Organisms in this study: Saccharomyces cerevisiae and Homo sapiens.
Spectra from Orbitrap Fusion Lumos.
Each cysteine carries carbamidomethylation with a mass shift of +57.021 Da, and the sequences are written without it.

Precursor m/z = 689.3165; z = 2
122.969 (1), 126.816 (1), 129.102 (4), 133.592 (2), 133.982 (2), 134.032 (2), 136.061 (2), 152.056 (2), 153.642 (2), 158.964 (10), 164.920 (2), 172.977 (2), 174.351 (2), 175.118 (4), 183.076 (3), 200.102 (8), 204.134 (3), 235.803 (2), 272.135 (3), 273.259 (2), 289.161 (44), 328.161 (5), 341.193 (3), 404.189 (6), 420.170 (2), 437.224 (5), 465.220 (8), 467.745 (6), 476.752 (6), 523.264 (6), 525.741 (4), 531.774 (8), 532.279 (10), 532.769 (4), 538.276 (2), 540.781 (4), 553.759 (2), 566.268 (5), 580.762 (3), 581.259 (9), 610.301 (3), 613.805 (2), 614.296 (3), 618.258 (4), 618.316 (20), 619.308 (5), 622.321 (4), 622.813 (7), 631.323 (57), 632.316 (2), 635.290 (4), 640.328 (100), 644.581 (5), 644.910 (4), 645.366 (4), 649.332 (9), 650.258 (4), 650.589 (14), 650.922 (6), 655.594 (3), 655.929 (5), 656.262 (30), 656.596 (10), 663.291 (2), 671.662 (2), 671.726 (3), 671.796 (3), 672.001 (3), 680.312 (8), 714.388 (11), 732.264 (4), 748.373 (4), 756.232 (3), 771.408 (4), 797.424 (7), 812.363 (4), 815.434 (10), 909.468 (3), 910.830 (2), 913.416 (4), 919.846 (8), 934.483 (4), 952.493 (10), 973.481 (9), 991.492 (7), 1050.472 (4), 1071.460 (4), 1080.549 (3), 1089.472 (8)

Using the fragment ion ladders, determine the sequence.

A precursor at m/z 689.3165 with charge 2+ means a neutral mass of 1376.618 Da.

y series read C-terminus first; origin at water plus a proton (19.018):
y1 175.118: +156.100 = R
y2 289.161: +114.043 = N
y3 404.189: +115.028 = D
y4 532.279: +128.090 = K
y5 645.366: +113.087 = L/I
y6 812.363: +166.997 = S(+79.97)
y7 913.416: +101.053 = T
y8 1050.472: +137.056 = H
Final y -> MH+: 327.15 = a gap of unknown composition

The b-ion series, read from the N-terminus, with a start of 1.007 (one proton):
b2 200.102: +199.095 = a gap that could be A + Q
b3 328.161: +128.059 = Q
b4 465.220: +137.059 = H
b5 566.268: +101.048 = T
b? 1089.472: +523.204 = a gap of unknown composition
Difference between MH+ less water and the last b ion: 270.14 = a gap that could be N + R

Combined: {199.095}QHTS[Phospho]LKDNR. These steps give only the mass of each gap. Each L may be isoleucine.

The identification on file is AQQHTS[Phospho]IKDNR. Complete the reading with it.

Gap 199.095 -> AQ (199.096)
Whole peptide: calculated 1376.620 Da, measured 1376.618.

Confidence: 0.99
Peak assignments: y1 (175.118) | b2-NH3 (183.076) | b2 (200.102) | y2-NH3 (272.135) | y2 (289.161) | b3 (328.161) | y3 (404.189) | a4 (437.224) | b4 (465.220) | y8-H3PO4 2+ (476.752) | y8 2+ (525.741) | y4 (532.279) | a5 (538.276) | y9-H3PO4 2+ (540.781) | b5 (566.268) | y9-H2O 2+ (580.762) | y9-NH3 2+ (581.259) | b6-H3PO4 (635.290) | precursor-H3PO4 2+ (640.328) | y5 (645.366) | precursor-H2O 2+ (680.312) | y6-H3PO4 (714.388) | b7-H3PO4 (748.373) | y6 (812.363) | y7-H3PO4 (815.434) | y7 (913.416) | y8-H3PO4 (952.493) | b9-H3PO4 (991.492) | y8 (1050.472) | b9-H2O (1071.460) | y9-H3PO4 (1080.549) | b9 (1089.472)